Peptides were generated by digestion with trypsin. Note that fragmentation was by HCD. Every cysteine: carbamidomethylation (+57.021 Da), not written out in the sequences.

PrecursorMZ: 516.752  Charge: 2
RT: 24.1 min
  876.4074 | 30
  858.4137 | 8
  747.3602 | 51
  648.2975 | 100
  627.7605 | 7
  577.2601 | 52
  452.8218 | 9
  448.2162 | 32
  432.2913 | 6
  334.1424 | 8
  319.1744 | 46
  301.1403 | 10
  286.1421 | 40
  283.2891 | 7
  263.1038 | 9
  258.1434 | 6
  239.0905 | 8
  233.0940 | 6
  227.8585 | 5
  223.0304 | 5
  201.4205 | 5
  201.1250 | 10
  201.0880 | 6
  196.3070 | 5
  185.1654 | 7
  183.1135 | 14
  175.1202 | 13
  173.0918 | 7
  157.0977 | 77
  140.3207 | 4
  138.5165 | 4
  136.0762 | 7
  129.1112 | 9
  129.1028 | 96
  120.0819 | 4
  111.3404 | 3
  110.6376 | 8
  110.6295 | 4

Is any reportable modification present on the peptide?
No, nothing to report.

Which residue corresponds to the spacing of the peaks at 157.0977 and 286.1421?
The distance between the peaks is 129.0444, which fits the residue mass of glutamate (E), 129.0426.

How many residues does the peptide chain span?
Length: 10 residues.

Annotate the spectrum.
| m/z | ion |
|---|---|
| 175.1202 | y1 +R |
| 319.1744 | y3 +SG |
| 448.2162 | y4 +E |
| 577.2601 | y5 +E |
| 648.2975 | y6 +A |
| 747.3602 | y7 +V |
| 876.4074 | y8 +E |
| 157.0977 | b2 +GV |
| 286.1421 | b3 +E |
| 129.1028 | a2 |
| 258.1434 | a3 |
| 173.0918 | int AE-CO |
| 201.0880 | int AE |

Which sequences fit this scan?
GVEVAEESGR
Confidence in the match: high